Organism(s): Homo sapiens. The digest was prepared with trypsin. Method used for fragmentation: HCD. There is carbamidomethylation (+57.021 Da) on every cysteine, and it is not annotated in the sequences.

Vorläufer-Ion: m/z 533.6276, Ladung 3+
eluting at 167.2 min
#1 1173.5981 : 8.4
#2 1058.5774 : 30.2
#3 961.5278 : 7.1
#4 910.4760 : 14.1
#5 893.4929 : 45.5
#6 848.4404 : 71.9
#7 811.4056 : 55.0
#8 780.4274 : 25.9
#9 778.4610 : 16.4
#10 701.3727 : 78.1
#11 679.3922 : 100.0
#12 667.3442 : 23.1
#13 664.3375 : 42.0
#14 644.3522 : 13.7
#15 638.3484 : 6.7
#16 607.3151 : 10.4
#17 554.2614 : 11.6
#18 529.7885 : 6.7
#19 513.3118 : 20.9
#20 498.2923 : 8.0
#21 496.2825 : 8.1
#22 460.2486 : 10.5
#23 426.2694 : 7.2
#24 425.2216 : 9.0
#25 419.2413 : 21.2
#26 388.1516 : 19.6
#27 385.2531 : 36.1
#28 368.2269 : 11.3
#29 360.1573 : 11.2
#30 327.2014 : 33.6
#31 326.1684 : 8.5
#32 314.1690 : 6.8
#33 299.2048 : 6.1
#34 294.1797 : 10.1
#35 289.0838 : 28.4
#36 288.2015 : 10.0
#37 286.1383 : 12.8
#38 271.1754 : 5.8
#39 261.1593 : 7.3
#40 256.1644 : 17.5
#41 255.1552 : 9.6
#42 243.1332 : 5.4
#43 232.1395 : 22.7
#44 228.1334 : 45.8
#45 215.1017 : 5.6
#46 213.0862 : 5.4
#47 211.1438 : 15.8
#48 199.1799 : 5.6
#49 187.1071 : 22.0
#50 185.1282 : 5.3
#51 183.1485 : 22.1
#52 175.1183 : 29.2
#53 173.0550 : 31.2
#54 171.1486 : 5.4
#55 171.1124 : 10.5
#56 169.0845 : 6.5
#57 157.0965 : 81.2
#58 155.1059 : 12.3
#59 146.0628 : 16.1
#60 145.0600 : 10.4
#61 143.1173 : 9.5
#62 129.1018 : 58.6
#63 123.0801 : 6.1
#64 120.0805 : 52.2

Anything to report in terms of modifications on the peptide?
Yes. Modification list: carbamylation on the N-terminus.

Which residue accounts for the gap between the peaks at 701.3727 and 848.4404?
The two peaks differ by 147.0677; this matches phenylalanine (F), residue mass 147.0684.

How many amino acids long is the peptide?
The peptide is 14 residues long.

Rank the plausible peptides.
#1 [Carbamyl]-LAVVDPLFGMQPIR	99%

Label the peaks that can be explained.
120.0805 imm. F
129.1018 a1
143.1173 int. AV-CO
157.0965 b1
171.1124 int. AV
175.1183 y1
183.1485 int. PL-CO
187.1071 int. VD-CO
211.1438 int. PL
213.0862 int. DP
215.1017 int. VD
228.1334 b2
261.1593 int. LF
271.1754 y2-NH3
288.2015 y2
299.2048 a3
314.1690 y5-NH3++
326.1684 int. DPL
327.2014 b3
368.2269 y3-NH3
385.2531 y3
426.2694 b4
496.2825 y4-NH3
513.3118 y4
529.7885 y9++
638.3484 b6
644.3522 y5
701.3727 y6
848.4404 y7
961.5278 y8
1058.5774 y9
1173.5981 y10

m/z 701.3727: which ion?
m/z: 701.3727 | Ion: y6 | Description: the last 6 residues (GMQPIR), charge 1+

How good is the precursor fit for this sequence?
Error in ppm: -2.5 (calculated m/z 533.6290).

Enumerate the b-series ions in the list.
b1, b2, b3, b4 and b6.

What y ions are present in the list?
y1, y2, y3, y4, y5, y6, y7, y8, y9 and y10.